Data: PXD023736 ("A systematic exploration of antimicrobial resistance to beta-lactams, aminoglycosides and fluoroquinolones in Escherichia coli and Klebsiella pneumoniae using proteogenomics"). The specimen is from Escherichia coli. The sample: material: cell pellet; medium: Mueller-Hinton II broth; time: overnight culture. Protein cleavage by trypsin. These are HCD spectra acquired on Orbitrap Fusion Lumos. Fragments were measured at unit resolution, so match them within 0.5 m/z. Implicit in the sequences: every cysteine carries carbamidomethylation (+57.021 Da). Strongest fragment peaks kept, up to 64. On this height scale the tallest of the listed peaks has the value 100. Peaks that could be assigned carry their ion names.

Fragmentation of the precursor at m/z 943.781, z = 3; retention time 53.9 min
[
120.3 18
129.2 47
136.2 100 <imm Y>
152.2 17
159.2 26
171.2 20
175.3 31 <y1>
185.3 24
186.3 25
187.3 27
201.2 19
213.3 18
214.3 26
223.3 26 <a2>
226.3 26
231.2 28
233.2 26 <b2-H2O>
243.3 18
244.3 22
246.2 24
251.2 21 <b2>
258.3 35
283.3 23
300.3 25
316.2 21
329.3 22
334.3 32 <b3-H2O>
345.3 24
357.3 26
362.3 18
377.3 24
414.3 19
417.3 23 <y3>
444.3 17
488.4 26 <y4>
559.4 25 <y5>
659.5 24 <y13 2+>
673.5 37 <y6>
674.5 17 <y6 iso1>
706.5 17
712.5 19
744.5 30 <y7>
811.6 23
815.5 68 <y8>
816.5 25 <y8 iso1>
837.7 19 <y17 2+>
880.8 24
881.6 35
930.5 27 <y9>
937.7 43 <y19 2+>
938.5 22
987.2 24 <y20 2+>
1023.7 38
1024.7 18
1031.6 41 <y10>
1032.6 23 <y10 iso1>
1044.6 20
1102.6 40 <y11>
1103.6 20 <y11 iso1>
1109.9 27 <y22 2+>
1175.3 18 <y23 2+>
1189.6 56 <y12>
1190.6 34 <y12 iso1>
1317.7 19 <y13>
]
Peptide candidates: {"YSTEMMNVISAGLDKSATDAANAAQNR": "99%"}
Chemical formula: C115H189N35O44S2; Theoretical neutral mass: 2828.3069 Da; Backbone bonds with an ion: 18 of 26; Source protein: Outer membrane protein assembly factor BamC (bamC, P0A903); Taxon: Escherichia coli; Measured neutral mass: 2828.321 Da; Residues the ladder does not order: Y1-S2, T3-E4, M6-N7, I9-S10, A11-D14, Q25-N26